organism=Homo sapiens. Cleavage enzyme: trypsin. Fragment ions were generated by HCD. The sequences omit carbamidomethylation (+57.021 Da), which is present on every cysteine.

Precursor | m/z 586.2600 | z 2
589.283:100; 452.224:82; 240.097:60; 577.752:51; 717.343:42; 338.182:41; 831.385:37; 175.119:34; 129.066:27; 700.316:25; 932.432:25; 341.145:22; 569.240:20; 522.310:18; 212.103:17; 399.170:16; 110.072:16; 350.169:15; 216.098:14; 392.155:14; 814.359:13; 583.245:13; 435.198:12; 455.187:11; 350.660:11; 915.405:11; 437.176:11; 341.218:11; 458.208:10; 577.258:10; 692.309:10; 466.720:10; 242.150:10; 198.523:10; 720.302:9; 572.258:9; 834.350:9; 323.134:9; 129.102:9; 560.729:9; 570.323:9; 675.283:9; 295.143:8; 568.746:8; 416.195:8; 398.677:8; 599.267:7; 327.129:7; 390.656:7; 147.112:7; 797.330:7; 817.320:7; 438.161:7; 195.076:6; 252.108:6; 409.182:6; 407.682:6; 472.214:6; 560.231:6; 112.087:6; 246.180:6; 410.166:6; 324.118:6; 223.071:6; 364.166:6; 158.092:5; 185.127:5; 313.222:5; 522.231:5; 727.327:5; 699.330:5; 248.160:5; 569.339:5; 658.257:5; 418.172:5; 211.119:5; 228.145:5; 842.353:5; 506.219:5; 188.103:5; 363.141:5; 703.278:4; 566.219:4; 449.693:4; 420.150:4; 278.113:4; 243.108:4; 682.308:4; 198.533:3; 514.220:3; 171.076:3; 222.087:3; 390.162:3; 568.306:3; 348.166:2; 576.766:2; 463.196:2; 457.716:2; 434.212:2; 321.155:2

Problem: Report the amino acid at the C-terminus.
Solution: Arginine (R)

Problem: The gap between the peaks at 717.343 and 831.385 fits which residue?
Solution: The spacing comes out at 114.042. That corresponds to asparagine (N), residue mass 114.043.

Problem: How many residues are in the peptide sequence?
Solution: Number of residues: 9.

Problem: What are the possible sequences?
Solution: [Gln->pyro-Glu]-QQTNQHNYR
How sure: 0.90

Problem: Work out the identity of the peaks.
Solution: immonium H (110.072), immonium R-NH3 (112.087), y1-NH3 (158.092), y1 (175.119), internal TN-CO (188.103), a2 (212.103), internal TN (216.098), b2-H2O (222.087), b2-NH3 (223.071), b2 (240.097), internal NQ (243.108), internal HN (252.108), internal NY (278.113), y4++ (295.143), y2-NH3 (321.155), b3-H2O (323.134), b3-NH3 (324.118), y2 (338.182), b3 (341.145), y5-NH3++ (350.660), y6-NH3++ (407.682), y6++ (416.195), y3-H2O (434.212), y3-NH3 (435.198), b4-H2O (437.176), b4-NH3 (438.161), y3 (452.224), b4 (455.187), y7-H2O++ (457.716), y7-NH3++ (458.208), y7++ (466.720), internal QTNQ (472.214), y8-NH3++ (522.231), b5-NH3 (566.219), y4-NH3 (572.258), precursor-H2O++ (577.258), precursor-NH3++ (577.752), b5 (583.245), y4 (589.283), a6 (692.309), y5-NH3 (700.316), b6-NH3 (703.278), y5 (717.343), b6 (720.302), y6-NH3 (814.359), b7-NH3 (817.320), y6 (831.385), b7 (834.350), y7-NH3 (915.405), y7 (932.432)

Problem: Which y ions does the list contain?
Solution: y1, y2, y3, y4, y5, y6 and y7.

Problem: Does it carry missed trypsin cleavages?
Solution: Count: 0.

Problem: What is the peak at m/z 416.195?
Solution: Peak at m/z 416.195, assigned y6++: the last 6 residues (NQHNYR), charge 2+.